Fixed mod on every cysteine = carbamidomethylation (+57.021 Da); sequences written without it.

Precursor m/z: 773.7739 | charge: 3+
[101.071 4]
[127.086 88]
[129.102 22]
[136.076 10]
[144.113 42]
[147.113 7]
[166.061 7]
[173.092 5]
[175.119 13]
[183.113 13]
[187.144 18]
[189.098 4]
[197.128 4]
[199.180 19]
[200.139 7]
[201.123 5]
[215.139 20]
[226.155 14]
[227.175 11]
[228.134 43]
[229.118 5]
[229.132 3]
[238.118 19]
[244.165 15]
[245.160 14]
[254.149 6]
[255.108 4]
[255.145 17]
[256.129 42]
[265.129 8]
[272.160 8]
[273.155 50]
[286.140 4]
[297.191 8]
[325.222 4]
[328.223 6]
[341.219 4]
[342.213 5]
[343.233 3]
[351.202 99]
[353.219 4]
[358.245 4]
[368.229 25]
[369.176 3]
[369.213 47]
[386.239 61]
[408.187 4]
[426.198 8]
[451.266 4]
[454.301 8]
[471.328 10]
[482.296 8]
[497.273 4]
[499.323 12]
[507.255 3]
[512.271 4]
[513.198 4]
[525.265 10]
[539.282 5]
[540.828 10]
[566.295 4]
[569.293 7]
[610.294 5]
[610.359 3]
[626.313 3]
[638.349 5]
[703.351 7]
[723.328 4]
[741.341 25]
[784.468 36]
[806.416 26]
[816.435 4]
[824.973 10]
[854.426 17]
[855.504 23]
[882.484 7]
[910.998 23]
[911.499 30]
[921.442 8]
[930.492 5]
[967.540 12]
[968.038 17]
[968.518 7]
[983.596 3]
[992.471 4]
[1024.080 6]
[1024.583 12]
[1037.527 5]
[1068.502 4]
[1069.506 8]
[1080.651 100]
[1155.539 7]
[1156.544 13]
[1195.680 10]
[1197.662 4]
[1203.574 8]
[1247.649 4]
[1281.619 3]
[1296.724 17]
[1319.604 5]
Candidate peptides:
- (carb)-KTLLGDGPVVTDPKAPNVVVTR - 0.75
- K(carb)TLLGDGPVVTDPKAPNVVVTR - 0.25
Too few site-determining ions to place the modification firmly.
Protein match: Rho GDP-dissociation inhibitor 2 (ARHGDIB, P52566)
Organism: Homo sapiens
Identified fragments for the first candidate: 144.113: a1 | 175.119: y1 | 183.113: internal-VT-H2O | 187.144: internal-TL-CO | 197.128: internal-PV | 199.180: internal-LL-CO | 200.139: internal-KA | 201.123: internal-VT | 215.139: internal-TL | 226.155: internal-PK | 227.175: internal-LL | 245.160: a2 | 254.149: internal-GPV | 255.145: b2-H2O | 256.129: b2-NH3 | 273.155: b2 | 286.140: internal-LGD | 297.191: internal-PKA | 328.223: internal-TLL | 353.219: internal-GPVV | 358.245: a3 | 368.229: b3-H2O | 369.176: internal-DGPV | 369.213: b3-NH3 | 386.239: b3 | 471.328: a4 | 482.296: b4-NH3 | 499.323: b4 | 512.271: internal-PVVTD | 540.828: y10²⁺ | 610.359: internal-PNVVVT | 784.468: y7 | 824.973: y16²⁺ | 855.504: y8 | 882.484: y17²⁺ | 910.998: y18²⁺ | 911.499: y18²⁺+i | 967.540: y19²⁺ | 968.038: y19²⁺+i | 983.596: y9 | 1024.080: y20²⁺ | 1024.583: y20²⁺+i | 1080.651: y10 | 1195.680: y11 | 1296.724: y12

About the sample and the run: Sample species: Homo sapiens. Recorded for this sample: clinical group: histologically normal; time: adult; material: CD8+ T cells; extract: SDS-PAGE gel protein fractionation; method: gel fractionation, LTQ Orbitrap Velos; fraction: 08. Proteins were cut into peptides with trypsin. Note that fragmentation was by HCD.